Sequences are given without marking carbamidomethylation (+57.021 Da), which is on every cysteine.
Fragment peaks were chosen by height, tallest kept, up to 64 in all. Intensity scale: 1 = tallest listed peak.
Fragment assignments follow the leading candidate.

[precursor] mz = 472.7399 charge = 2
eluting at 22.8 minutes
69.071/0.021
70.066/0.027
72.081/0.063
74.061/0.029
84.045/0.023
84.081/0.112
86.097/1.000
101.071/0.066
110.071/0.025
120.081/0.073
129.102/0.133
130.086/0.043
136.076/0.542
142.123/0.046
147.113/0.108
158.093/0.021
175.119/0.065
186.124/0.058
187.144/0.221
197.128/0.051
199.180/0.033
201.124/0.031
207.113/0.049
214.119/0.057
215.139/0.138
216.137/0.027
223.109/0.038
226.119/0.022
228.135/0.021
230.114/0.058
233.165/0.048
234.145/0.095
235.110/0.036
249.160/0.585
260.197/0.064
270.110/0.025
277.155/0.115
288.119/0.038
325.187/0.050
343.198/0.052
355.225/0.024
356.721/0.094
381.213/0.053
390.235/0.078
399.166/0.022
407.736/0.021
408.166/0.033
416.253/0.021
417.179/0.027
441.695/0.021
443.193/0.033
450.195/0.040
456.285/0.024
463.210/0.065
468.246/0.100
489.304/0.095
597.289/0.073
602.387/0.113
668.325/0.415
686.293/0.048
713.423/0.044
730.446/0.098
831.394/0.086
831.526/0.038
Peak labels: y1 +K at 147.113 | y2 +S at 234.145 | y3 +F at 381.213 | y4 +S at 468.246 | y5 +E at 597.289 | y6 +A at 668.325 | y7 +Y at 831.394 | b2 +LY at 277.155 | y1-H2O at 129.102 | y1-NH3 at 130.086 | y2-H2O at 216.137 | a2 at 249.160 | internal YA-CO at 207.113 | internal YA at 235.110 | internal AES-H2O at 270.110 | internal AES at 288.119 | immonium E-H2O at 84.045 | immonium K-NH3 at 84.081 | immonium L/I at 86.097 | immonium F at 120.081 | immonium Y at 136.076
ID: LYAESFSK
ID confidence: 0.99
Modified residues: none; Precursor error: +0.2 ppm; Explained intensity: 62%; Bond coverage: 7 of 7; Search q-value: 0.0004; Organism: Psylliodes chrysocephalus; Order taken from the database: none

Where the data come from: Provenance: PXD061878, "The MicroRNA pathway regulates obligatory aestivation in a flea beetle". The sample originates from Psylliodes chrysocephalus. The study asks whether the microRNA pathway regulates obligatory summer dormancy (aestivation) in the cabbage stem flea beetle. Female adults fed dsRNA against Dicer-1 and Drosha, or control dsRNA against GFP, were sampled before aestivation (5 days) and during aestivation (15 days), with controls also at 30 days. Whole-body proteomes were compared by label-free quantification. Conditions of this sample: material: whole body, adult females (pool of 4). The digestion used trypsin. Acquired on Q Exactive with HCD.